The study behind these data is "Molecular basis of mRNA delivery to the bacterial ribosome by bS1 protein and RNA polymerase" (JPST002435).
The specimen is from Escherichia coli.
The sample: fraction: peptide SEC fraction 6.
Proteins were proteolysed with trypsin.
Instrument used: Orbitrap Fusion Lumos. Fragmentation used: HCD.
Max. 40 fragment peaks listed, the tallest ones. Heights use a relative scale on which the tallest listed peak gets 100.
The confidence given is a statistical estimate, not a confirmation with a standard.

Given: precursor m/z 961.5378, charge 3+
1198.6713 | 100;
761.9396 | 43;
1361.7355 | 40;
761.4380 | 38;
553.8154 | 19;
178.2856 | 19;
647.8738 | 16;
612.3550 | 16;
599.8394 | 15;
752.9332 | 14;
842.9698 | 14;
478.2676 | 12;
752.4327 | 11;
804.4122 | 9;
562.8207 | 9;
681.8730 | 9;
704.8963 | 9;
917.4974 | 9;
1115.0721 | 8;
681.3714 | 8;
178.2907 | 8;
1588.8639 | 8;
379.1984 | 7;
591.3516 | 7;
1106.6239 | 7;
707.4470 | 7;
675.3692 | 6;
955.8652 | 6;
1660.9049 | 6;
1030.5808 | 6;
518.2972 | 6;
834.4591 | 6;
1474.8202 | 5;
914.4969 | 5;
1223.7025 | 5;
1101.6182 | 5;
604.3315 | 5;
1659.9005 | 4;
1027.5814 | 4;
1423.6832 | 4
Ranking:
1. QPVAVIVTSGTAVANLYPALIEAGLTGEK	0.90
Modified residues: none; Monoisotopic mass: 2881.5801 Da; Precursor error: +4.0 ppm; Explained intensity: 53%; Source protein: 2-succinyl-5-enolpyruvyl-6-hydroxy-3-cyclohexene-1-carboxylate synthase (menD, Q8XDX8); Position in protein: 71-99; Protein's organism: Escherichia coli; Neutral mass: 2881.592 Da
Peaks accounted for: b4-NH3 = 379.20; b5-NH3 = 478.27; b6-NH3 = 591.35; y12(2+) = 599.84; y6 = 604.33; y7 = 675.37; y13(2+) = 681.37; y13(2+) 13C = 681.87; b7 = 707.45; y8 = 804.41; y9 = 917.50; p-NH3(3+) = 955.87; y10 = 1030.58; y11 = 1101.62; b12-H2O = 1106.62; y12 = 1198.67; b13 = 1223.70; y13 = 1361.74; y14 = 1474.82; y15 = 1588.86; y16 = 1659.90; y16 13C = 1660.90